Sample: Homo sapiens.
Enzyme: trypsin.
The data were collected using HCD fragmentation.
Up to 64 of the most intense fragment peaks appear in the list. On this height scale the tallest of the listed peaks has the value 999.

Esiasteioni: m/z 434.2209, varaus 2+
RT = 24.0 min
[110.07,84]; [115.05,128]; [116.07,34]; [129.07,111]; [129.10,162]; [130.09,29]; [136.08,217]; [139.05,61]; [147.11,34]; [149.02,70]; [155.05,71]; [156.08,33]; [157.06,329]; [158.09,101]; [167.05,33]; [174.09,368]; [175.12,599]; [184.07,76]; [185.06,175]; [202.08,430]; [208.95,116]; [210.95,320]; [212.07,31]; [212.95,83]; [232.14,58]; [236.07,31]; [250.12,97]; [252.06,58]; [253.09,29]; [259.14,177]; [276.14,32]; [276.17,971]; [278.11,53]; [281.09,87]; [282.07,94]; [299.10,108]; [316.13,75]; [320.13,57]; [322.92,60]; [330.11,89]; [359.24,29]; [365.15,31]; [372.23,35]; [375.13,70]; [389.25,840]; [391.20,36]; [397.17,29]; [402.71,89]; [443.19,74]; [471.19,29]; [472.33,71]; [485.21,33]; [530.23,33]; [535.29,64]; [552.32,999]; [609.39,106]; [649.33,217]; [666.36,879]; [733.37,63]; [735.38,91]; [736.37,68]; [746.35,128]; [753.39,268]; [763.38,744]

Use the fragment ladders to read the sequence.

The precursor ion (m/z 434.2209, charge 2+) has a neutral mass of 866.427 Da.

The y series goes from the C-terminus, and its starting value is water plus a proton (19.018):
y1 175.12: +156.10 = R
y2 276.17: +101.05 = T
y3 389.25: +113.08 = L/I
y4 552.32: +163.07 = Y
y5 666.36: +114.04 = N
y6 753.39: +87.03 = S
Gap between the last y ion and the whole peptide (MH+): 114.04 = N

b-ion ladder, read starting at the N-terminus, from a single proton (1.007):
b2 202.08: +201.07 = tentatively N + S, order unknown
b3 316.13: +114.05 = N

Result: NSNYLTR, 866.425 Da (calculated). The ladders do not distinguish L from I.

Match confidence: very high, 99%
Interpreted peaks: [(136.08, "Imm-Y"), (158.09, "y1-17"), (174.09, "a2"), (175.12, "y1"), (184.07, "b2-18"), (185.06, "b2-17"), (202.08, "b2"), (250.12, "internal-NY-28"), (259.14, "y2-17"), (276.17, "y2"), (278.11, "internal-NY"), (299.10, "b3-17"), (316.13, "b3"), (365.15, "internal-SNY"), (372.23, "y3-17"), (389.25, "y3"), (391.20, "internal-NYL"), (535.29, "y4-17"), (552.32, "y4"), (649.33, "y5-17"), (666.36, "y5"), (735.38, "y6-18"), (736.37, "y6-17"), (753.39, "y6")]